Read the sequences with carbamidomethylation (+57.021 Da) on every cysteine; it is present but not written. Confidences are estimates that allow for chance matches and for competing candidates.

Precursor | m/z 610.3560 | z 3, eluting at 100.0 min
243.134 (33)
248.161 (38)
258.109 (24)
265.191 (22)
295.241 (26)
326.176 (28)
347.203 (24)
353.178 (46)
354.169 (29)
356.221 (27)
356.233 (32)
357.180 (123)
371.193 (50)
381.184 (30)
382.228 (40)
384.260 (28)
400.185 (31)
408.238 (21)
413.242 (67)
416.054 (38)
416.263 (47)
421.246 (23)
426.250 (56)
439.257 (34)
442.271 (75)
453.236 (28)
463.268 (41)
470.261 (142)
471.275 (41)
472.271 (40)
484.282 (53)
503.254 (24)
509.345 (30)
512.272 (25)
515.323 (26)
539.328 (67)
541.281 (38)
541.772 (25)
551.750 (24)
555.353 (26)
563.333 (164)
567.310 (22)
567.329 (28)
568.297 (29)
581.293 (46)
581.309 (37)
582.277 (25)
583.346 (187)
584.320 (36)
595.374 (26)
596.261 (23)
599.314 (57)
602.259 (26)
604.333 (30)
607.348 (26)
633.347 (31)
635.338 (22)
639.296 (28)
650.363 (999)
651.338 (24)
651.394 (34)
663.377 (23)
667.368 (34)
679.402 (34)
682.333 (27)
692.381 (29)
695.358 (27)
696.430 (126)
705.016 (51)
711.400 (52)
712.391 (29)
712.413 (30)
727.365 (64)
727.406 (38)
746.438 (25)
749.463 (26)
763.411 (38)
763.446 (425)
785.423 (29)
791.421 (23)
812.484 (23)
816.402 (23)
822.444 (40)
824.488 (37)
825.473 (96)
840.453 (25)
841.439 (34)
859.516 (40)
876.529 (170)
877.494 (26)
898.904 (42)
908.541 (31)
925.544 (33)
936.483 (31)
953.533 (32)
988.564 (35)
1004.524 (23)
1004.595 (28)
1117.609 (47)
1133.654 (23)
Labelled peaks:
| m/z | ion |
|---|---|
| 416.263 | y3 |
| 563.333 | y4 |
| 650.363 | y5 |
| 763.446 | y6 |
| 382.228 | y6²⁺ |
| 876.529 | y7 |
| 1004.595 | y8 |
| 567.329 | y9²⁺ |
| 356.221 | b3 |
| 470.261 | b4 |
| 583.346 | b5 |
| 696.430 | b6 |
| 825.473 | b7 |
| 953.533 | b8 |
| 859.516 | y7-NH3 |
| 453.236 | b4-NH3 |
| 679.402 | b6-NH3 |
| 442.271 | a4 |
| 555.353 | a5 |
| 925.544 | a8 |
| 243.134 | int IE |
| 258.109 | int EQ |
| 357.180 | int IEN |
| 371.193 | int IEQ |
Proposed sequence: LIENIIEQLISFQIR
Assignment confidence: 99%
Alternatives: none close
Chemical formula: C84H141N21O24
Error: +0.2 ppm
Backbone bonds with an ion: 10 of 14
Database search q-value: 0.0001

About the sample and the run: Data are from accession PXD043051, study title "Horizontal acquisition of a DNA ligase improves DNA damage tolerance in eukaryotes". The sample analysed here came from Adineta vaga. Sample details: material: whole animal soluble protein extract. The peptides come from proteins digested with trypsin. Acquisition instrument: timsTOF Pro.